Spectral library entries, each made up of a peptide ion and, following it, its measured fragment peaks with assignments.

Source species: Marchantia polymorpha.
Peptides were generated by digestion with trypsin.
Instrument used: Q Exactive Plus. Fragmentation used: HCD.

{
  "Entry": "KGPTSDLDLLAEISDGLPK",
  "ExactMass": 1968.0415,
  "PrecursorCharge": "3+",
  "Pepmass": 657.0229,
  "MZ": [101.071,101.108,102.055,103.053,110.071,119.870,120.081,129.102,129.156,129.390,130.065,136.075,147.112,155.081,157.133,158.092,173.092,173.127,175.118,183.150,185.128,185.165,197.128,201.086,201.123,213.159,215.139,226.155,227.176,229.117,244.165,274.163,274.186,314.172,384.148,389.215,407.699,414.268,450.246,453.818,455.226,464.245,464.737,483.217,484.195,498.271,520.784,527.283,529.296,535.264,556.299,558.326,560.263,571.278,573.246,586.285,587.302,612.316,615.306,616.328,639.320,640.301,645.369,666.315,686.321,699.369,729.412,731.400,799.374,813.437,814.389,858.451,899.470,904.485,909.460,927.474,929.489,1022.557,1040.559,1067.118,1111.593,1240.636,1896.820,1899.211],
  "y": [2,2,7,4,2,1,12,12,2,1,2,12,7,3,3,4,5,2,13,3,4,2,5,12,4,2,4,6,3,4,48,2,100,5,4,4,5,11,3,2,2,6,2,3,2,2,5,2,7,2,3,2,2,2,3,4,2,2,2,30,6,23,4,6,3,5,21,2,2,2,37,21,3,2,2,64,30,3,15,2,6,8,2,2],
  "label": ["","a1+","Imm-E","","","","","y1-H2O+","","","","","y1+","internal GP","internal LA-CO","","internal AE-CO","internal IS-CO","","","internal LA","","","internal AE","internal IS","","","y2-H2O+","internal LL","internal DL","y2+","","","internal LAE","","","b8++","y4+","","","","b9++","","","","","b10++","","y5+","","b11++","","","","","b6+","","","","y6+","","","","","","b7+","y7+","","","","b8+","y8+","","","b9-H2O+","b9+","y9+","b10-H2O+","b10+","","b11+","b12+","",""]
}
P(correct): 99%

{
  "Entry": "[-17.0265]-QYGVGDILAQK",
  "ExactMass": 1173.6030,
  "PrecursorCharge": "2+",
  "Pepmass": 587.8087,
  "MZ": [112.087,115.087,116.071,120.081,129.102,130.086,136.075,143.081,146.829,147.113,157.097,157.108,157.133,158.092,159.076,175.119,185.128,187.071,189.087,190.098,195.112,199.071,200.103,201.123,211.144,213.123,217.081,219.112,229.117,238.154,247.108,254.149,256.165,257.161,258.107,258.145,262.154,266.149,270.107,275.102,275.170,282.144,284.160,286.139,287.150,288.116,300.155,304.129,305.160,312.155,314.097,322.187,329.144,330.165,332.107,341.144,346.208,359.157,371.191,376.197,383.193,385.134,385.222,399.223,401.203,403.145,403.199,413.217,431.190,442.266,445.192,448.240,456.167,457.221,459.291,464.261,470.266,472.241,474.183,474.246,486.221,488.221,498.219,516.227,541.328,542.246,545.306,559.341,569.246,569.322,570.308,572.374,577.347,578.348,603.241,687.397,716.326,727.395,744.422,900.502],
  "y": [15,7,4,96,65,6,8,4,4,18,7,4,16,23,4,78,51,20,5,13,8,9,5,6,4,6,20,5,7,6,11,4,19,7,12,14,5,14,8,15,17,5,11,11,5,13,11,4,46,4,12,4,7,12,21,7,33,9,26,8,5,18,4,4,7,32,44,9,16,5,6,7,15,9,21,10,7,5,24,11,4,5,5,8,11,4,8,11,14,4,15,16,4,4,15,8,4,6,100,4],
  "label": ["","","","","y1-H2O+","y1-NH3+","Imm-Y","","","y1+","","","","","","","","","","","","","","","","","","","","","a2+","","","y2-H2O+","","y2-NH3+","","","","b2+","y2+","","","internal GDI","","","","a3+","","","","","internal GVGD","","","","y3+","","","","","","","internal GDIL","","","a4+","","b4+","y4-NH3+","","","","","y4+","","","","","","","","","","","","","","","","","y5+","","","b6+","y6+","b7+","y7-NH3+","y7+","y9+"]
}
P(correct): 99%

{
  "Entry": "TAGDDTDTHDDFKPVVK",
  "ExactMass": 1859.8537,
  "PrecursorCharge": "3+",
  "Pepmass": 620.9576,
  "MZ": [100.076,101.071,102.055,110.072,120.081,127.087,129.066,129.102,130.086,136.076,145.086,145.097,147.112,155.081,169.133,173.056,173.092,175.119,183.149,185.165,187.072,197.128,201.123,212.103,217.082,228.171,229.118,230.113,239.114,244.093,246.156,246.182,260.196,276.155,288.084,296.198,301.115,345.141,346.180,360.157,361.161,391.185,392.240,423.220,424.293,442.301,442.357,474.256,475.218,493.226,505.325,519.280,542.793,568.279,570.398,587.276,593.315,603.314,614.956,650.832,657.332,666.337,673.785,692.348,701.356,708.310,717.461,722.295,723.356,742.264,749.864,757.841,758.865,759.879,762.842,771.838,807.371,807.876,816.383,820.401,826.878,832.499,835.883,844.889,857.289,871.907,880.408,926.478,935.431,947.516,972.314,1034.502,1084.570,1119.374,1120.392,1135.549,1185.617,1247.480,1331.673,1443.595],
  "y": [2,15,4,3,3,2,5,16,5,2,2,100,14,2,7,2,44,3,2,3,3,9,18,2,2,2,11,4,2,2,3,11,5,2,3,4,3,2,2,5,6,2,2,4,4,24,1,2,5,2,2,1,6,2,2,1,12,6,2,3,2,10,2,2,9,2,5,4,4,4,3,3,15,3,1,6,2,3,17,2,2,3,9,69,2,2,14,2,4,7,5,3,5,5,2,5,2,7,3,3],
  "label": ["","internal AG-CO","","Imm-H","Imm-F","","internal AG","y1-H2O+","y1-NH3+","","","a2+","y1+","b2-H2O+","internal PV-CO","internal GD","b2+","","","","","internal PV","","b3-H2O+","internal DT","y2-H2O+","","b3+","internal TH","internal AGD","","y2+","","","internal GDD","internal PVV","","b4+","","","","","","","y4-H2O+","y4+","","y8++","","","","","y9++","","y5+","y16+++","y10++","","p-H2O+++","y11++","","","","y12-H2O++","y12++","","y6+","","","","y13-H2O++","","y13++","","","","y14-H2O++","y14-NH3++","y14++","","","y7+","y15-H2O++","y15++","","y16-NH3++","y16++","","","y8+","","","y9+","","","","y10+","","",""]
}
P(correct): 99%

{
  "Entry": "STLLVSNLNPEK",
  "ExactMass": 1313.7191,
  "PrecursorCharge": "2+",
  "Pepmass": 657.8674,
  "MZ": [100.053,101.071,104.053,110.071,116.071,117.102,119.049,120.081,129.102,130.086,136.075,141.102,143.081,143.118,147.112,159.091,161.091,166.086,169.097,171.075,171.112,174.055,175.118,183.112,185.164,187.144,189.086,199.107,199.180,201.123,213.160,215.139,227.102,227.174,228.134,232.140,233.128,237.122,239.138,243.109,243.132,244.165,249.122,249.160,256.165,261.123,277.154,284.126,284.159,300.136,302.170,332.161,349.171,355.197,356.191,371.190,373.207,387.257,397.244,399.229,415.163,415.253,431.250,470.228,478.299,487.249,510.706,514.320,537.273,567.275,576.277,578.229,600.332,605.289,614.396,624.311,640.400,641.360,654.309,714.375,720.314,737.394,753.376,784.373,801.408,851.355,852.420,853.412,861.494,882.439,900.475,900.653,983.458,997.440,1013.558,1037.432,1054.493,1126.636,1151.545,1215.487],
  "y": [4,8,4,3,7,6,4,10,17,7,40,10,7,5,16,10,11,4,15,10,4,9,22,6,14,5,25,4,15,4,6,9,8,18,7,3,14,4,4,4,4,7,4,15,5,13,6,4,100,4,58,10,6,5,10,5,61,10,7,3,11,28,6,6,4,22,4,4,5,6,30,4,6,4,5,22,5,9,8,14,8,14,5,5,99,7,22,6,27,6,90,4,24,12,43,12,31,12,6,4],
  "label": ["","","","","","","","","y1-H2O+","y1-NH3+","","","","","y1+","","a2+","","","b2-H2O+","","","","","internal LV-CO","internal TL-CO","b2+","internal PE-CO","internal LL-CO","","internal LV","internal TL","internal PE","internal LL","internal NL","","","","","","","","","","","","","","b3-H2O+","","b3+","","","y3-H2O+","","","y3+","a4+","b4-H2O+","","","b4+","","y4-NH3+","","y4+","","b5+","","","","","y5+","","","","","","","y6+","","","","y7-NH3+","y7+","","","","","","y8+","","","","y9+","","","y10+","",""]
}
P(correct): 99%